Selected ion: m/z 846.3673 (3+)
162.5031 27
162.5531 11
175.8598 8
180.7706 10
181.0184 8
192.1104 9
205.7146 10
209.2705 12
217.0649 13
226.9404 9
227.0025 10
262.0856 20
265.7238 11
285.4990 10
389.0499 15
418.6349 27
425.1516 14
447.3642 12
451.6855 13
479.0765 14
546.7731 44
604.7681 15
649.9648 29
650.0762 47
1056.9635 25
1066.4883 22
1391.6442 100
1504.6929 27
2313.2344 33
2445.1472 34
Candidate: M(+15.99)NYTAEQEYPDLSQHNNHMAK [60%]
Observed mass: 2536.080 Da
Peak annotations: {"b2": 262.09, "b3": 425.15, "y18++": 1056.96, "y9": 1066.49, "y12": 1391.64}

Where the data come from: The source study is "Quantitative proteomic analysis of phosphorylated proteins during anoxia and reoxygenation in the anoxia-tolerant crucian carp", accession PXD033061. Derived from Carassius carassius. Recorded for this sample: material: brain; extract: phosphopeptides (TiO2 enrichment). For digestion, trypsin was used. The measurements were made on Q Exactive.